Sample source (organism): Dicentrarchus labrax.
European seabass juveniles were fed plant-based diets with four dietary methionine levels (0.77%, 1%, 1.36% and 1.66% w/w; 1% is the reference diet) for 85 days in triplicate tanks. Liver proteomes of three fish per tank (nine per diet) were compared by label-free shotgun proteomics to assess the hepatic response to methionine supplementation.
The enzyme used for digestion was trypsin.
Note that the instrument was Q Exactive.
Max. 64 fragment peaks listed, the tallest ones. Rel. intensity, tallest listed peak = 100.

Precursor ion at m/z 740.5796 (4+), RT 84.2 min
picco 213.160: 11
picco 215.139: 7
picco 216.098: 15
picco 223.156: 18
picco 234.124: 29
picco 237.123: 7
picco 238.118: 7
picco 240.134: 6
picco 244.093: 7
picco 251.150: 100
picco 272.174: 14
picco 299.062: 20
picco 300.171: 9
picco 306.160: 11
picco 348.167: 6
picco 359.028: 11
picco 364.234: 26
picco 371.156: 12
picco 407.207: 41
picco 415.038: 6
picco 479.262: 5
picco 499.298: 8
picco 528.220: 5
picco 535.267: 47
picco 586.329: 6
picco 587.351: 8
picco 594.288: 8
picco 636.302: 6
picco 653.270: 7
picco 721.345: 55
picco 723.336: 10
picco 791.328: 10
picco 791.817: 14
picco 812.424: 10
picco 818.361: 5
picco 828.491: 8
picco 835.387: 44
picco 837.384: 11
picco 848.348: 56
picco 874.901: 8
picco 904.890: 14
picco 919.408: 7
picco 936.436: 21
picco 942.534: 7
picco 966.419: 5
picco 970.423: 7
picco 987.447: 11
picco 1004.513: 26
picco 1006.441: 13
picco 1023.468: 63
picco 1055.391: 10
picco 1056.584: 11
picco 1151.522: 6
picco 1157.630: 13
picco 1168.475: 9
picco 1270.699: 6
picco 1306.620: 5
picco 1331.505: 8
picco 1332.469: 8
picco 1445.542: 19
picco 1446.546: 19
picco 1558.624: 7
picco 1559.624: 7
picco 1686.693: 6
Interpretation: IHLDDENESDHFENLQSTNWQTMR
Conf.: 99%
Modified residues: none | Formula: C124H183N37O46S | Precursor error: +1.8 ppm | Bond coverage: 18 of 23 | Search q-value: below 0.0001 | Source protein: Glutamate--cysteine ligase (gclc, A0A8C4IC38) | Position in protein: 388-411 | Species: Dicentrarchus labrax
Peaks accounted for: 216.098 = internal QS | 223.156 = a2 | 240.134 = b4(2+) | 244.093 = internal EN | 251.150 = b2 | 306.160 = y2 | 364.234 = b3 | 407.207 = y3 | 479.262 = b4 | 528.220 = internal HFEN | 535.267 = y4 | 594.288 = b5 | 653.270 = b11(2+) | 721.345 = y5 | 723.336 = b6 | 791.328 = b13(2+) | 818.361 = y6-NH3 | 835.387 = y6 | 848.348 = b14(2+) | 904.890 = b15(2+) | 919.408 = y7-NH3 | 936.436 = y7 | 966.419 = b8 | 1006.441 = y8-NH3 | 1023.468 = y8 | 1151.522 = y9 | 1168.475 = b10